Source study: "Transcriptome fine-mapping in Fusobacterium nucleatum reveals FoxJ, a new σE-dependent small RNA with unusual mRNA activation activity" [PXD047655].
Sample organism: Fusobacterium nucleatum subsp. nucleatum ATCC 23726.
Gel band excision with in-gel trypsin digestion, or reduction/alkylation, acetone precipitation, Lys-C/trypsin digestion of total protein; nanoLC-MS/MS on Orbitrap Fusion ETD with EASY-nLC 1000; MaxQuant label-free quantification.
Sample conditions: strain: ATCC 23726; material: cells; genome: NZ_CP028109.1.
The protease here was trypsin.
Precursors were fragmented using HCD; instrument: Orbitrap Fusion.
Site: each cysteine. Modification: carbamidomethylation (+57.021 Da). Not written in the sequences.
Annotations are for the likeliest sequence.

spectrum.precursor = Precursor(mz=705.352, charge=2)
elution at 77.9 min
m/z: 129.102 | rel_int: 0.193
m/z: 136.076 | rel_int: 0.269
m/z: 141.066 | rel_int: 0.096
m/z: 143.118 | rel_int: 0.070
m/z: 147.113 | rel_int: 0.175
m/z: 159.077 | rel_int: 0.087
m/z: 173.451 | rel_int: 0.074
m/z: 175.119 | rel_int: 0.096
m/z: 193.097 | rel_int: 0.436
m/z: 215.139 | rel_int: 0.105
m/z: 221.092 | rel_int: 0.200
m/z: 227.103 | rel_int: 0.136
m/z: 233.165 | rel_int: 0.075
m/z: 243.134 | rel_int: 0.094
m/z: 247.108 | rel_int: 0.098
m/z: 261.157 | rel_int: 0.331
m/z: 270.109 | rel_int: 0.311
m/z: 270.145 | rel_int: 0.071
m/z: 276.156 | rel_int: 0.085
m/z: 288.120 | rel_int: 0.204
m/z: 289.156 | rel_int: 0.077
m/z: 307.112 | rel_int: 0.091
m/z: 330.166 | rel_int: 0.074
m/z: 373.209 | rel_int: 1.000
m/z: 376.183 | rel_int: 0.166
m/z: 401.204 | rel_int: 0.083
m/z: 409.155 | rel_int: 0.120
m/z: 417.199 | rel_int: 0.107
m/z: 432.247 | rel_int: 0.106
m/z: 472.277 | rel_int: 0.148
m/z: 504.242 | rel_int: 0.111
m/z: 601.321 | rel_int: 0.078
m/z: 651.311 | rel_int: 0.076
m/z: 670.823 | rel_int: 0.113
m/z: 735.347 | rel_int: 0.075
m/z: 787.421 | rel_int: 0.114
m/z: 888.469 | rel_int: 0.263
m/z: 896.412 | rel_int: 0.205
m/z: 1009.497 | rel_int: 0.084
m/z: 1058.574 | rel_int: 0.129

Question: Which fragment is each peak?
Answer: 147.113 y1, 276.156 y2, 373.209 y3, 472.277 y4, 601.321 y5, 787.421 y7, 888.469 y8, 1058.574 y10, 221.092 b2, 409.155 b4, 129.102 y1-H2O, 193.097 a2, 215.139 internal IT, 227.103 internal PE, 417.199 internal TSVE, 136.076 immonium Y

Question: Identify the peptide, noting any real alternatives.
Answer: GYMGITSVEVPEK 99%

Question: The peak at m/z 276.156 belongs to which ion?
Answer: The peak at m/z 276.156 belongs to y2, i.e. the last 2 residues (EK), charge 1+.

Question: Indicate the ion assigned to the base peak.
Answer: m/z 373.209 corresponds to y3, i.e. the last 3 residues (PEK), charge 1+.

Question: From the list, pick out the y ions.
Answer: y1, y2, y3, y4, y5, y7, y8 and y10.